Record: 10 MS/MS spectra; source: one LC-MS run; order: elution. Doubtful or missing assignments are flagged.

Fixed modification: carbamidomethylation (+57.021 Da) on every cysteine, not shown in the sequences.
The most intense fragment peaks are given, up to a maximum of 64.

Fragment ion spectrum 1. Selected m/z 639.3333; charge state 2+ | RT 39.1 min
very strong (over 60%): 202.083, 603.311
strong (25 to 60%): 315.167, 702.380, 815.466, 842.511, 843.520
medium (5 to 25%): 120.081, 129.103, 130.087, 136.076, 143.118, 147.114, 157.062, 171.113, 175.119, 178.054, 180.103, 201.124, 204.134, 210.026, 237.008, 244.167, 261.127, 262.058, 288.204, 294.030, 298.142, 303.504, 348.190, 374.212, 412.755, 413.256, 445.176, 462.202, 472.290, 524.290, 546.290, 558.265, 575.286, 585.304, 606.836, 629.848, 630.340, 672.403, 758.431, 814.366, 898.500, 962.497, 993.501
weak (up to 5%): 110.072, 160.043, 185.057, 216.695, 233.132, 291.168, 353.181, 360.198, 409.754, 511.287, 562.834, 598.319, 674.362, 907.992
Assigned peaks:
mz,ion
129.103,y1-H2O
130.087,y1-NH3
147.114,y1
185.057,b2-NH3
202.083,b2
204.134,y2
233.132,IM[Oxidation]-CO internal
261.127,IM[Oxidation] internal
291.168,y3
298.142,b3-NH3
315.167,b3
348.190,y4
360.198,M[Oxidation]LV internal
374.212,IM[Oxidation]L internal
445.176,b4-NH3
462.202,b4
511.287,b5-CH4SO
546.290,y6
558.265,b5-NH3
575.286,b5
585.304,y7-H2O
603.311,y7
606.836,prec-CH4SO++
674.362,b6
702.380,y8
815.466,y9
898.500,y10-CH4SO
962.497,y10
Putative peptide: SNIM[Oxidation]LVGPTGSGK with an M+1 precursor
Reliability: confident

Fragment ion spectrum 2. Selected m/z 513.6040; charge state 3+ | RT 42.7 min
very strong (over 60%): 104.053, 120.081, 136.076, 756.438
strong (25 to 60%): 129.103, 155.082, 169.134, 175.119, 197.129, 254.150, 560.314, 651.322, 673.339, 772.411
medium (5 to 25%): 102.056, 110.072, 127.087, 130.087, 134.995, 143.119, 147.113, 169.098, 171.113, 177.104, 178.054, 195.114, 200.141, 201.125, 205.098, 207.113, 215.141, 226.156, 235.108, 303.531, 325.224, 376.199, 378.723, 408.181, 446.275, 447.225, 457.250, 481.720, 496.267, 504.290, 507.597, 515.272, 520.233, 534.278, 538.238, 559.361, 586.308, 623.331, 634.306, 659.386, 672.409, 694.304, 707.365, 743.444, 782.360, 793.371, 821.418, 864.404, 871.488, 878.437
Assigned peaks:
mz,ion
104.053,imm M
110.072,imm H
175.119,y1
376.199,y3
378.723,y7++
507.597,prec-NH3+++
538.238,b6
560.314,y5
623.331,a7
651.322,b7
659.386,y6
673.339,b14-H2O++
756.438,y7
782.360,b8
Putative peptide: GHAASNLMPVIASNR with an M+1 precursor
Reliability: confident
Source protein: N-carbamoylputrescine amidase (aguB, A0ABT6TQ05)

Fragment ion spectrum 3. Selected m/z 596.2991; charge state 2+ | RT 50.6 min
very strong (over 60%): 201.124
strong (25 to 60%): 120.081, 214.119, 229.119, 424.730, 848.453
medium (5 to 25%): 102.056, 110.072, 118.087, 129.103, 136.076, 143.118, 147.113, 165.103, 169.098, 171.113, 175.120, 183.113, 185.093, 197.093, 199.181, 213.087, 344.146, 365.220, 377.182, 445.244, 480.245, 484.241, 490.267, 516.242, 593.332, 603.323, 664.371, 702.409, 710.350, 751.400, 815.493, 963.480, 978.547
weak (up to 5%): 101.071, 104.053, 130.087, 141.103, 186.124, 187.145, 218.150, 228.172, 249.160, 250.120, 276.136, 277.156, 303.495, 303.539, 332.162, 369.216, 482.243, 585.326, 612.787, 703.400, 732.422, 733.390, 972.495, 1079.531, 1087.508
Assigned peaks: nothing assigned
Putative peptide: none found

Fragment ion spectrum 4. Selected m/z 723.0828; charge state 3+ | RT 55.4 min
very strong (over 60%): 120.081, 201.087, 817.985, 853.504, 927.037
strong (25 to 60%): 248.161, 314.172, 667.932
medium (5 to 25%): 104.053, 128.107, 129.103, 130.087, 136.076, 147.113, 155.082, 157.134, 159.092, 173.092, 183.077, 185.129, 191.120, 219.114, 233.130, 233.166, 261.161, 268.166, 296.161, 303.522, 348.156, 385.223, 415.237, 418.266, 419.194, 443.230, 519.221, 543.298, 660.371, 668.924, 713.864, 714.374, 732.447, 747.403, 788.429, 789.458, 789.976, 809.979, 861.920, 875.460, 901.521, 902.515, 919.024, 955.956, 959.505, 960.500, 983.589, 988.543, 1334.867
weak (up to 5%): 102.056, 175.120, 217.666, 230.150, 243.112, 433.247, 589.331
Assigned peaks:
mz,ion
102.056,a1
120.081,imm F
129.103,y1-H2O
130.087,y1-NH3
147.113,y1
157.134,AI-CO internal
173.092,a2
183.077,b2-H2O
185.129,AI internal
191.120,FA-CO internal
201.087,b2
219.114,FA internal
230.150,y2-H2O
233.166,IF-CO internal
243.112,AGN internal
248.161,y2
261.161,IF internal
268.166,PAV internal
296.161,b3-H2O
314.172,b3
418.266,y4
443.230,b4-H2O
667.932,y13++
732.447,y14++
817.985,y16++
853.504,y17++
927.037,y18++
Putative peptide: EAIFAGNEPAVARPVLLGITK with an M+1 precursor
Reliability: confident
Source protein: DNA-directed RNA polymerase subunit beta' (rpoC, A0ABT6T964)

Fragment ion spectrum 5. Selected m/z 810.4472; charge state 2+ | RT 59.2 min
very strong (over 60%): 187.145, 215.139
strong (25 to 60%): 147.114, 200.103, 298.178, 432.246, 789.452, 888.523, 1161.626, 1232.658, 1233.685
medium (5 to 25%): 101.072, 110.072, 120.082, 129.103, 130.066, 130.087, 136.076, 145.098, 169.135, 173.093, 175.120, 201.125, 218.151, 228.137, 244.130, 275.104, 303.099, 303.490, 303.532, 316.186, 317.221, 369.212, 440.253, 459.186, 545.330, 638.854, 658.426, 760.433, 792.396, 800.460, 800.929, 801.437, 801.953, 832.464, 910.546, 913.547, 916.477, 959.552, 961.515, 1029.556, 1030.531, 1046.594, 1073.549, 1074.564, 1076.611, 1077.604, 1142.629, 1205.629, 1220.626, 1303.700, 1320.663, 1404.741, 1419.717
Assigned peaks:
mz,ion
129.103,y1-H2O
130.087,y1-NH3
145.098,TA-CO internal
147.114,y1
173.093,TA internal
187.145,a2
201.125,y2-NH3
215.139,b2
218.151,y2
244.130,TAA internal
298.178,b3-H2O
316.186,b3
317.221,y3
369.212,b4-H2O
432.246,y4
440.253,b5-H2O
545.330,y5
658.426,y6
789.452,y7
800.929,prec-H2O++
801.437,prec-NH3++
888.523,y8
959.552,y9
1029.556,y10-NH3
1046.594,y10
1074.564,b11
1161.626,y11
1232.658,y12
1303.700,y13
1404.741,y14
Putative peptide: TLTAADSAVMLIDVAK with an M+1 precursor
Reliability: confident

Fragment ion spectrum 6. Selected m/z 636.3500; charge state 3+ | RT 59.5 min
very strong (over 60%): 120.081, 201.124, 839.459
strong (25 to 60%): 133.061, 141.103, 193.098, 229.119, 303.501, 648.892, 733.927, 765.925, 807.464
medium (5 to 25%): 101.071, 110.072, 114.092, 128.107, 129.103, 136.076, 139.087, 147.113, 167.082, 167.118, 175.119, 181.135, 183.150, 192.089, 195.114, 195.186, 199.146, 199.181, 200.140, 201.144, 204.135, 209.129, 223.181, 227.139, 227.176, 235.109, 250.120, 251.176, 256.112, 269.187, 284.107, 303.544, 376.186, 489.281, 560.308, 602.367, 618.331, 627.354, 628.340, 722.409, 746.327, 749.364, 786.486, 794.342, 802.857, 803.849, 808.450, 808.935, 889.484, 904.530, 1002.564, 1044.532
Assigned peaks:
mz,ion
120.081,imm F
175.119,y1
201.124,a2
229.119,b2
376.186,b3
489.281,y4
602.367,y5
648.892,y12++
722.409,y13++
733.927,y14-CH4SO++
765.925,y14++
786.486,y7
807.464,y15-CH4SO++
839.459,y15++
Putative peptide: DIFSM[Oxidation]GSRPIALLNSLR with an M+1 precursor
Reliability: confident
Source protein: Phosphoribosylformylglycinamidine synthase subunit PurL (purL, A0ABT6TN92)

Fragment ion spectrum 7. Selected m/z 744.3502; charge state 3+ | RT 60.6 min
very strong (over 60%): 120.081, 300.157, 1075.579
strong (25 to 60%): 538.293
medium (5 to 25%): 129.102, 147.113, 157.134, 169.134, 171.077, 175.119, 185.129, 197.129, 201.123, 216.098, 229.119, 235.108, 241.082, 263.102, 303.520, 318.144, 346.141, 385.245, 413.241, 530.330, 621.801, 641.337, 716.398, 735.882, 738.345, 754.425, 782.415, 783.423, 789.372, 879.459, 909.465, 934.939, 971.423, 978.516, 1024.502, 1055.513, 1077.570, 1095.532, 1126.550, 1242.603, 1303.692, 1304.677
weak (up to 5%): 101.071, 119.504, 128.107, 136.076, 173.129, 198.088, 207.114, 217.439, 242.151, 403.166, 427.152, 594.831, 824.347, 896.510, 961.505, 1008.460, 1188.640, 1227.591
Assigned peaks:
mz,ion
101.071,a1
120.081,imm F
129.102,y1-H2O
147.113,y1
198.088,b2-H2O
216.098,b2
346.141,b3-NH3
403.166,b4-NH3
621.801,y10++
738.345,prec-H2O+++
789.372,y13++
824.347,b8-H2O
909.465,y7
934.939,y16++
971.423,b9-H2O
1008.460,y17++
1024.502,y8
1095.532,y9
1242.603,y10
Putative peptide: QSFGSFTSFFADSW[Dioxidation]SELKK
Reliability: unlikely

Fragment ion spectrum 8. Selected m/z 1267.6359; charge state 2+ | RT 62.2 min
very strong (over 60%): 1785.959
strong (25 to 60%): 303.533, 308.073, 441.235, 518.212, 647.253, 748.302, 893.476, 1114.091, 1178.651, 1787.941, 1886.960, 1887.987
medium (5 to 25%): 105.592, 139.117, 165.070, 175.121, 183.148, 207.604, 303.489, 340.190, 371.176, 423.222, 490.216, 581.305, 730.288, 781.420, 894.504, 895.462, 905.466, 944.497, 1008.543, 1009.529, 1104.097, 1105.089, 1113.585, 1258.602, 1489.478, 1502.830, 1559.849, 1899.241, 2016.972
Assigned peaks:
mz,ion
175.121,y1
308.073,b2
371.176,CPI internal
441.235,PIET internal
490.216,a4
518.212,b4
581.305,y5
647.253,b5
730.288,b6-H2O
748.302,b6
781.420,y7
893.476,y17++
895.462,y8
1008.543,y9
1105.089,y21-NH3++
1113.585,y21++
1114.091,y21++ 13C
1178.651,y11
1258.602,prec-NH3++
1502.830,y14
1559.849,y15
1785.959,y17
Putative peptide: M[Oxidation]CPIETPEGPNIGLINSLSTFAR with an M+1 precursor
Reliability: confident
Source protein: DNA-directed RNA polymerase subunit beta (rpoB, A0ABT6T956)

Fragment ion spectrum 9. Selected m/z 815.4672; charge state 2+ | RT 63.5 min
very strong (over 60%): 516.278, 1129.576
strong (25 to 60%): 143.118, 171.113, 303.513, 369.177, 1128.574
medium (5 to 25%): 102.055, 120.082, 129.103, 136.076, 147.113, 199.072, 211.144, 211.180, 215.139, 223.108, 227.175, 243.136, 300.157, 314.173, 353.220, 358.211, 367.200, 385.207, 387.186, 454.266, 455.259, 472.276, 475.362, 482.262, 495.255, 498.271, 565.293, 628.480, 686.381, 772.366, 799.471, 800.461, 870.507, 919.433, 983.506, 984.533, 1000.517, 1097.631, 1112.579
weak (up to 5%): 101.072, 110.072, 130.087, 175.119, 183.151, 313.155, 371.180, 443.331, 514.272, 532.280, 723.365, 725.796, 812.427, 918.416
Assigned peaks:
mz,ion
102.055,a1
120.082,imm F
129.103,y1-H2O
130.087,y1-NH3
147.113,y1
215.139,a2
243.136,b2
314.173,b3
367.200,b4-H2O
385.207,b4
498.271,y5-H2O
514.272,b5-H2O
516.278,y5
532.280,b5
686.381,y7
799.471,y8
812.427,b8-H2O
870.507,y9
983.506,b10-NH3
984.533,y10
1097.631,y11
Putative peptide: ELAAFLNALGIPNTGK with an M+1 precursor
Reliability: probable
Source protein: DNA ligase (ligA, A0ABT6TU96)

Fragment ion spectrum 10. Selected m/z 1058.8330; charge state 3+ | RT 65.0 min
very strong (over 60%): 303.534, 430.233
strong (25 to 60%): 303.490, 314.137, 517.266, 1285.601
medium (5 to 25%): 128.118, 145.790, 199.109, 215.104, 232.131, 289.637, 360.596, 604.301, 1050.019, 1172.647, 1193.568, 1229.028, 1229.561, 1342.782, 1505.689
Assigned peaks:
mz,ion
199.109,PT internal
215.104,y2-NH3
232.131,y2
430.233,y4
517.266,y5
604.301,y6
1172.647,y11
1285.601,b23++
1342.782,y13
Putative peptide: DTDRDN[Deamidated]FMSADEAQAYGLIDKVISSPTNV with an M+1 precursor
Reliability: possible
Other candidates: DTDRDNFMSADEAQAYGLIDKVISSPTNV with an M+2 precursor (unlikely); DTDRDNFMSADEAQ[Deamidated]AYGLIDKVISSPTNV with an M+1 precursor (unlikely)
Source protein: ATP-dependent Clp protease proteolytic subunit (clpP, A0ABT6TET7)

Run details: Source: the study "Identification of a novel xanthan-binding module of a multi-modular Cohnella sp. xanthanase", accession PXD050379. The specimen is from Cohnella sp. Recorded for this sample: strain: 56 VKM B-36720; genome: JAZDQE000000000; material: culture supernatant (secretome); extract: in-gel tryptic digest. Digestion enzyme: trypsin. Setup: Q Exactive HF, HCD.